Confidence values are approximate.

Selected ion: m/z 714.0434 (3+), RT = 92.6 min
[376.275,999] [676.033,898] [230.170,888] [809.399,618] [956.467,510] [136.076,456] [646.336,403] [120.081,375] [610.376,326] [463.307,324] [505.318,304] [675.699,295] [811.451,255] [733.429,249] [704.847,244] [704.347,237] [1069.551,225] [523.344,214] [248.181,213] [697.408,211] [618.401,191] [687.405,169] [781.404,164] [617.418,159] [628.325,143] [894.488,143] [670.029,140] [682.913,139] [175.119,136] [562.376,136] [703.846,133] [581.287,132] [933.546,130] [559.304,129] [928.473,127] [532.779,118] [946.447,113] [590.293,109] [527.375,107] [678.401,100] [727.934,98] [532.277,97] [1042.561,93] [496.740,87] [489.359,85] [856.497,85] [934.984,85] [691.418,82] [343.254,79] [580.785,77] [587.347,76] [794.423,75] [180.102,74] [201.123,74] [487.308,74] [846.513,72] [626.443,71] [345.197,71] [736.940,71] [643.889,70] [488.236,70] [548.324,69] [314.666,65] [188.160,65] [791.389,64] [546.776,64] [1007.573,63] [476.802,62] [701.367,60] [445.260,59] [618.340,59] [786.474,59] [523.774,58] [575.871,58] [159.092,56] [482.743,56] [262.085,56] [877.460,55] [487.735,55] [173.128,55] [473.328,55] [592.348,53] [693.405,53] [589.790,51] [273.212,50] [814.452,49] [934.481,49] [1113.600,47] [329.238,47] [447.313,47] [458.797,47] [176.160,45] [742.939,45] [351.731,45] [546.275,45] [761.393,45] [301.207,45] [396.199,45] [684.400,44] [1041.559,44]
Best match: [TMT6plex]-SGANSYFLLM[Oxidation]NSSFK[TMT6plex], high
Monoisotopic mass: 2139.1076 Da; Precursor mass error: +0.3 ppm; Protein: Acetyl-CoA carboxylase, isoform A (Acc, A1Z784); Position in protein: 825-839
Ion assignments: {"F immonium": 120.081, "Y immonium": 136.076, "whole tag": 230.170, "y1": 376.275, "b3": 445.260, "y2": 523.344, "b4": 559.304, "y3": 610.376, "a5": 618.340, "b5-H2O": 628.325, "b5": 646.336, "y4": 697.408, "a6": 781.404, "b6-H2O": 791.389, "y5-NH3": 794.423, "b6": 809.399, "y5": 811.451, "y6-CH4SO": 894.488, "a7": 928.473, "b7": 956.467, "y7-CH4SO": 1007.573, "a8": 1041.559, "b8": 1069.551}

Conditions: Sample species: Drosophila melanogaster. Protein cleavage by trypsin. Fragmentation was carried out by HCD, with Orbitrap Fusion as the instrument.